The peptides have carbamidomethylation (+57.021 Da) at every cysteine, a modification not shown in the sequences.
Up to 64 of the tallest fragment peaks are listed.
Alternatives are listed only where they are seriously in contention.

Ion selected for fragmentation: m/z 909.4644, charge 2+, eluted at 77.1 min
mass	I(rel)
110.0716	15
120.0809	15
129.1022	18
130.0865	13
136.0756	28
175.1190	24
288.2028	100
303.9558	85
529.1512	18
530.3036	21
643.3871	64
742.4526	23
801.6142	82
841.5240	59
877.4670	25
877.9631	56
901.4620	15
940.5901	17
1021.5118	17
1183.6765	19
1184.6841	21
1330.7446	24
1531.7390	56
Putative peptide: M(ox)PDQFDQVVVLNQLR (confident)
Modified residues: oxidation on M1 | Calculated mass: 1816.9142 Da | Intensity explained: 51% | From protein: Unconventional myosin-X (Myo10, F8VQB6) | Position in protein: 644-658 | Organism: Mus musculus | Measured neutral mass: 1816.914 Da
Fragment matches: 175.1190 [y1]; 288.2028 [y2]; 530.3036 [y4]; 643.3871 [y5]; 742.4526 [y6]; 841.5240 [y7]; 940.5901 [y8]; 1183.6765 [y10]; 1330.7446 [y11]; 877.4670 [parent-CH4SO^2+]; 120.0809 [Imm-F]; 1184.6841 [y10 isotope]

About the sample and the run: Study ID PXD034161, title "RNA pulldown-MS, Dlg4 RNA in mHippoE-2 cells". Sample: Mus musculus. The digest was prepared with trypsin. Instrument for these spectra: Q Exactive HF.